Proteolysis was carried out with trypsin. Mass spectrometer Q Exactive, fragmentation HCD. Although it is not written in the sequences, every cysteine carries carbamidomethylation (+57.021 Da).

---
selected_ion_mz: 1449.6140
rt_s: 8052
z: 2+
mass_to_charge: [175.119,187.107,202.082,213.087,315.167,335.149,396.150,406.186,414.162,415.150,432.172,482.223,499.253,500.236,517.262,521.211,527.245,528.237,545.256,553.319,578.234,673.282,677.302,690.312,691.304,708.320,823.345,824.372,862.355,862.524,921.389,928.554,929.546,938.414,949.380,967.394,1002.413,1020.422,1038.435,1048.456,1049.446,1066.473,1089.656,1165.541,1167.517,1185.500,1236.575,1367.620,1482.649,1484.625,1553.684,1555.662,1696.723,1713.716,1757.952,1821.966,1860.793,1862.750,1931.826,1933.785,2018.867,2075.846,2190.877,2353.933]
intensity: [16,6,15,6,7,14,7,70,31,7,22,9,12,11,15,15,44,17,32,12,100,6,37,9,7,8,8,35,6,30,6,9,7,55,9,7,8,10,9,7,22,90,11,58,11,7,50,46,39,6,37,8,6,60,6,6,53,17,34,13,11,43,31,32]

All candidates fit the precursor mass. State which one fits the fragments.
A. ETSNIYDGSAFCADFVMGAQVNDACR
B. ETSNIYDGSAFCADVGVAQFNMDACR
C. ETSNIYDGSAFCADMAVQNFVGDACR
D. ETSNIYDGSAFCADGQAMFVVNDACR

C, that is, ETSNIYDGSAFCADMAVQNFVGDACR.

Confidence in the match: almost certain, 99%
Explained peaks: 175.12 = y1 | 202.08 = internal SN | 213.09 = b2-18 | 315.17 = internal SNI | 335.15 = y2 | 406.19 = y3 | 414.16 = b4-18 | 415.15 = b4-17 | 432.17 = b4 | 517.26 = a5 | 521.21 = y4 | 527.25 = b5-18 | 545.26 = b5 | 578.23 = y5 | 677.30 = y6 | 690.31 = b6-18 | 708.32 = b6 | 823.35 = b7 | 824.37 = y7 | 862.36 = b8-18 | 921.39 = y8-17 | 938.41 = y8 | 949.38 = b9-18 | 967.39 = b9 | 1020.42 = b10-18 | 1038.44 = b10 | 1048.46 = y9-18 | 1049.45 = y9-17 | 1066.47 = y9 | 1165.54 = y10 | 1185.50 = b11 | 1236.58 = y11 | 1367.62 = y12 | 1482.65 = y13 | 1553.68 = y14 | 1713.72 = y15 | 1860.79 = y16 | 1931.83 = y17 | 2018.87 = y18